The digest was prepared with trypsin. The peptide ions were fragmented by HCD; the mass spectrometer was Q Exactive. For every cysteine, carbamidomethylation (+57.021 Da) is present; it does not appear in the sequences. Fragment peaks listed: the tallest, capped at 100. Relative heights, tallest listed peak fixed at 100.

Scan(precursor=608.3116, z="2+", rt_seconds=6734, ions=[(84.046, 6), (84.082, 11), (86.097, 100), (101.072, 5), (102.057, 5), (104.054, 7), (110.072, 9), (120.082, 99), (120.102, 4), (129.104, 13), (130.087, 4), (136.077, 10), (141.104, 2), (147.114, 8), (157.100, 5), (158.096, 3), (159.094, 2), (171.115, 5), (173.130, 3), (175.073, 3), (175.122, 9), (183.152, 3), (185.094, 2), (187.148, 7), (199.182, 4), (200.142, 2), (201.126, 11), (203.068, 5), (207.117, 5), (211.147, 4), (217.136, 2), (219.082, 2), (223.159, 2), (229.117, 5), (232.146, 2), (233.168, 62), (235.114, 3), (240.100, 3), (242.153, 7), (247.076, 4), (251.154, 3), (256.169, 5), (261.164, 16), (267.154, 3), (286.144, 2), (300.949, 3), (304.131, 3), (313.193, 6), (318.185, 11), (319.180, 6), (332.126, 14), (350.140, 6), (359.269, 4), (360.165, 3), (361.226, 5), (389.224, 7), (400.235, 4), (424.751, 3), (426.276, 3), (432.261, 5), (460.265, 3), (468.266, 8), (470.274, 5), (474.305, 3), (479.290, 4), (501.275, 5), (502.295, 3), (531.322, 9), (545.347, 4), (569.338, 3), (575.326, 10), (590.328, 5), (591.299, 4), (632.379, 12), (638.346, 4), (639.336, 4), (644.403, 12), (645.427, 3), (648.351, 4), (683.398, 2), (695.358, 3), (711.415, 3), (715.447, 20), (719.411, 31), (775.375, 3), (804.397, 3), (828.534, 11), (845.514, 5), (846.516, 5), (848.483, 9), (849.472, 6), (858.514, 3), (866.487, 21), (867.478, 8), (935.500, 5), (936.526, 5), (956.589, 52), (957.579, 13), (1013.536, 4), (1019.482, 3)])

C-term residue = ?
The residue is arginine (R).

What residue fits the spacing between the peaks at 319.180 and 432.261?
The match is leucine or isoleucine (L/I): gap 113.081, residue mass 113.084.

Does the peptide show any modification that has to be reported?
No, nothing to report.

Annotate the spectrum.
Imm-L/I at 86.097, Imm-F at 120.082, y7 at 719.411, y8 at 866.487, b3-H2O at 332.126, y6 at 632.379, y1 at 175.122, y3 at 319.180, b3 at 350.140, b2 at 203.068, y4 at 432.261, y5 at 545.347, a2 at 175.073, y1-NH3 at 158.096, y2 at 232.146

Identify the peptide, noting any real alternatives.
  DSFFSSLLSGR	99%

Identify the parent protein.
BTB/POZ domain-containing protein KCTD3 (KCTD3, Q9Y597), residues 41 to 51 (shared; other genes: 1).

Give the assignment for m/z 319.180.
For m/z 319.180, the assignment is y3: the last 3 residues (SGR), charge 1+.